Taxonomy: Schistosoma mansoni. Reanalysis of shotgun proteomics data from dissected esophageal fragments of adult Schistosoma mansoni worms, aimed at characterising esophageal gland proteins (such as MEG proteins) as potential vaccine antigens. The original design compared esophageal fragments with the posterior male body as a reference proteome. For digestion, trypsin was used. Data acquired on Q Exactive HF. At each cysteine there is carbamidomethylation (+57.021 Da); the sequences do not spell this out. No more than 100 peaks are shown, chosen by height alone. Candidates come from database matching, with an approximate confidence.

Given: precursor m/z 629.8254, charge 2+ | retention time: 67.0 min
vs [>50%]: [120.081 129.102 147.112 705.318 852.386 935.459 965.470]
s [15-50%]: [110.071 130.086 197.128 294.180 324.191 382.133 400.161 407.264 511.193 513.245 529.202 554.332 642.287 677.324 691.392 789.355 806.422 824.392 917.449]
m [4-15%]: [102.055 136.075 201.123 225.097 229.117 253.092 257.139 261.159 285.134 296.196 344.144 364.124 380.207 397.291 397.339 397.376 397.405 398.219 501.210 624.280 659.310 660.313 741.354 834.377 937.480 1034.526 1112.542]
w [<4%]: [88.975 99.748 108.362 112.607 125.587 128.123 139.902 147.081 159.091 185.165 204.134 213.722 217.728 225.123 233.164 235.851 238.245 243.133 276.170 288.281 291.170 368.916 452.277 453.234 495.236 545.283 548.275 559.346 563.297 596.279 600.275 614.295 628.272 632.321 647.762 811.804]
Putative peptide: (-17.03)-QLVEDHFLFK (99%)
Molecular formula: C61H87N13O16
Precursor error: -2.5 ppm
Neutral mass: 1257.636 Da
Residues the ladder does not order: Q1-L2
Peak identities:
b7 852.386
b6 705.318
y7 935.459
b8 965.470
y1-H2O 129.102
y1 147.112
imm. F 120.081
y1-NH3 130.086
y2 294.180
a7 824.392
y6 806.422
y4 554.332
y5 691.392
a6 677.324
int EDHF 529.202
imm. H 110.071
a2 197.128
int DHF 400.161
y3 407.264
int EDH 382.133
y7-H2O 917.449
int DHFL 513.245
b3 324.191
a3 296.196
int HF 285.134
int DH 253.092
int VE 229.117
a8 937.480
y8 1034.526
int VE-CO 201.123
imm. E 102.055
b7-H2O 834.377
int FL 261.159
b9 1112.542
int EDH-H2O 364.124
int HF-CO 257.139
int DH-CO 225.097
int VED 344.144
int HFL 398.219
int HFLF 545.283
int FL-CO 233.164
b2 225.123
y2-H2O 276.170
b4 453.234